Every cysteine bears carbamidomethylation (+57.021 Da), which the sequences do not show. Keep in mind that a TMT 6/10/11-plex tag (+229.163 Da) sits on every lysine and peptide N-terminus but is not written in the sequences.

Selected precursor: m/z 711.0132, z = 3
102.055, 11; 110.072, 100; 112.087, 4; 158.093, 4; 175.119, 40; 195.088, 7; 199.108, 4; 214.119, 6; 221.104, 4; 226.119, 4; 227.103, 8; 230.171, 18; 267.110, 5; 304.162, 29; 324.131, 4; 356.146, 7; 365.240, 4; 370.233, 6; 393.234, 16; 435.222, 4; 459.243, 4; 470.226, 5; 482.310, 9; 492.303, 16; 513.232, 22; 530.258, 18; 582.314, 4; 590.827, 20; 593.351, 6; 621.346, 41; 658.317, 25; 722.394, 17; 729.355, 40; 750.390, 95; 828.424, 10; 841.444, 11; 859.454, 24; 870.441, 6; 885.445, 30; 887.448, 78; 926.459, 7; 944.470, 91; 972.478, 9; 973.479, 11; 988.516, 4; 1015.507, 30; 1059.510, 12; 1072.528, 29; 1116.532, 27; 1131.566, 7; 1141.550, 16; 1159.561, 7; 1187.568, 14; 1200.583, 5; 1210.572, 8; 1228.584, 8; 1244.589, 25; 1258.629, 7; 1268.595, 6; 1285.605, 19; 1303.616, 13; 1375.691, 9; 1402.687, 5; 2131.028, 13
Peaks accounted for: 110.072 -> imm H, 750.390 -> b4, 944.470 -> b6, 887.448 -> b5, 621.346 -> b3, 729.355 -> y7, 175.119 -> y1, 1015.507 -> b7, 885.445 -> y9, 1072.528 -> b8, 304.162 -> y2, 1116.532 -> y12, 658.317 -> y6, 1244.589 -> y14, 859.454 -> a5, 513.232 -> y4-NH3, 1285.605 -> b11-H2O, 530.258 -> y4, 230.171 -> whole tag, 722.394 -> a4, 1141.550 -> b9-H2O, 492.303 -> b2, 393.234 -> b1, 1187.568 -> y13, 1303.616 -> b11, 2131.028 -> parent, 1059.510 -> y11, 973.479 -> y10 isotope, 102.055 -> imm E, 828.424 -> y8, 972.478 -> y10, 1228.584 -> b10-H2O, 227.103 -> PE internal, 1159.561 -> b9, 1131.566 -> a9, 195.088 -> HG internal, 926.459 -> b6-H2O, 356.146 -> PEE internal, 593.351 -> a3, 267.110 -> EH internal, 1402.687 -> b12, 158.093 -> y1-NH3, 226.119 -> GAP internal, 435.222 -> b5-H2O++, 112.087 -> imm R-NH3, 199.108 -> PE-CO internal, 324.131 -> EHG internal, 365.240 -> a1
Putative peptide: YVEEHGAGSSGVAGAPEER (99%)
Mods: only the fixed ones
Molecular formula: C87[13C]4H140N25[15N]O33
Calculated mass: 2130.0181 Da
Matched intensity: 90%
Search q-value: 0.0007
Protein: Protein capicua homolog (CIC, Q96RK0)

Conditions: Taxonomy: Homo sapiens. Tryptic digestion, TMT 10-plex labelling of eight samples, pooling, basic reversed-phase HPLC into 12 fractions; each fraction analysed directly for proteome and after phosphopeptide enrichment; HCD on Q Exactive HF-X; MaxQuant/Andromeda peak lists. Experimental condition: strain: iPSC line with NKX2-1 GFP and SFTPC tdTomato reporters; material: iPSC-derived alveolar epithelial type 2 cells; genotype: doxycycline-inducible KRAS G12D in AAVS1; extract: whole proteome; tmt mix: doxycycline vs vehicle. Proteins were proteolysed with trypsin. The mass spectrometer used for acquisition was Q Exactive HF-X. Fragment peaks have been charge-reduced to 1+ wherever their charge could be determined.